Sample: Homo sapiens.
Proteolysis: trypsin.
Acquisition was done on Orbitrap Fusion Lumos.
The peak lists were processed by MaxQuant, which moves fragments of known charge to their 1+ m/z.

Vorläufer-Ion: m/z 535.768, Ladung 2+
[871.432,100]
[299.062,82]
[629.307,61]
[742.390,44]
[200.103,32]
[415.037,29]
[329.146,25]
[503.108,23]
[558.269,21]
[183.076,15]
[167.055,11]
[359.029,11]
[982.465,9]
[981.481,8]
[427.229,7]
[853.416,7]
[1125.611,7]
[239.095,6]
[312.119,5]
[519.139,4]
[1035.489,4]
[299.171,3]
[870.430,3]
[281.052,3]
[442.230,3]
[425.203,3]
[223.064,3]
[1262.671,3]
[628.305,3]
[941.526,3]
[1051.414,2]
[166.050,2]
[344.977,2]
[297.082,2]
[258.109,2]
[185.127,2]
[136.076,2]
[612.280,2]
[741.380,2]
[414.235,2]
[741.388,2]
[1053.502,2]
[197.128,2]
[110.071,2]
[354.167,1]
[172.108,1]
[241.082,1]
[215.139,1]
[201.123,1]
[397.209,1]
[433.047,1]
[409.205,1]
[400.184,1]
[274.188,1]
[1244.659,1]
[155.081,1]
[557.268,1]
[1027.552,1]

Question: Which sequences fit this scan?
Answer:
1. AQEIAMQNR(+10) - 0.99

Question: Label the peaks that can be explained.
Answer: a2 172.108, b2-17 183.076, y1 185.127, b2 200.103, internal QE 258.109, y2 299.171, b3-17 312.119, b3 329.146, a4 414.235, b4-17 425.203, y3 427.229, b4 442.230, y4 558.269, y5-17 612.280, y5 629.307, y6 742.390, y7-18 853.416, y7 871.432, y8-18 981.481, y8-17 982.465